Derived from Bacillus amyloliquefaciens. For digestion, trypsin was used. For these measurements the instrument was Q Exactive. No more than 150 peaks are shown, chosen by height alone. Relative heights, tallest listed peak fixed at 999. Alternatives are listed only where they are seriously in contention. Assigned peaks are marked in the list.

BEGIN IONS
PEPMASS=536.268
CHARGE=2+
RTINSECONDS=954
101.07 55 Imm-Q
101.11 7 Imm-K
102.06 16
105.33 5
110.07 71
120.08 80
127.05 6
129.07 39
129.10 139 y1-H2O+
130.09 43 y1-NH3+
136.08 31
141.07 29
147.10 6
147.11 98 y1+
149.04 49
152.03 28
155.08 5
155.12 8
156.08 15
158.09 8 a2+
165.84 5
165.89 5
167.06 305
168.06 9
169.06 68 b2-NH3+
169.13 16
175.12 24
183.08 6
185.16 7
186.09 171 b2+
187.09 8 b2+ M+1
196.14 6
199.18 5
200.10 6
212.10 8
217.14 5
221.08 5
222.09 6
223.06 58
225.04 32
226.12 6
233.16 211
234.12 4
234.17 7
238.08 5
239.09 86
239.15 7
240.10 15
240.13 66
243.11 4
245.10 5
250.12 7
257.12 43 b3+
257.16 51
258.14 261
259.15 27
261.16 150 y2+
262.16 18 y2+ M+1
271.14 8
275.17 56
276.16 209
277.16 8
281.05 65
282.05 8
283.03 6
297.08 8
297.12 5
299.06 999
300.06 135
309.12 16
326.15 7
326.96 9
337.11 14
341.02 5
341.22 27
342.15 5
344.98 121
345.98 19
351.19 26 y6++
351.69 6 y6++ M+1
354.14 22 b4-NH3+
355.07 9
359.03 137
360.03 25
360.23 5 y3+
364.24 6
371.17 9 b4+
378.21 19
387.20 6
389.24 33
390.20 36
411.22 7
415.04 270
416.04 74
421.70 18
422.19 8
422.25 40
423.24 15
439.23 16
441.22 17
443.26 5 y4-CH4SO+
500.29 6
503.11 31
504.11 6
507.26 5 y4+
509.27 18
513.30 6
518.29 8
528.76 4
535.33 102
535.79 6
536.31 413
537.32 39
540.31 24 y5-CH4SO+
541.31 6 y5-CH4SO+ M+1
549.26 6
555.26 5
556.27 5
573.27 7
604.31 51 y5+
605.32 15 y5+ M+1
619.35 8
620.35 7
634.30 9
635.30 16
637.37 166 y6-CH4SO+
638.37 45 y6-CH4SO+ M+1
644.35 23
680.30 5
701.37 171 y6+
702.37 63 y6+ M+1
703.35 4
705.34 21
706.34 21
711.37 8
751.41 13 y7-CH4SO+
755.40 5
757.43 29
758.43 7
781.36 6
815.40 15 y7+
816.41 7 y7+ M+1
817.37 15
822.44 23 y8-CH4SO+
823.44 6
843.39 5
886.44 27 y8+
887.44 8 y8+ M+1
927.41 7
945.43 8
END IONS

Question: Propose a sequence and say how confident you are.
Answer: GQANPPM(+15.99)VNK (99%)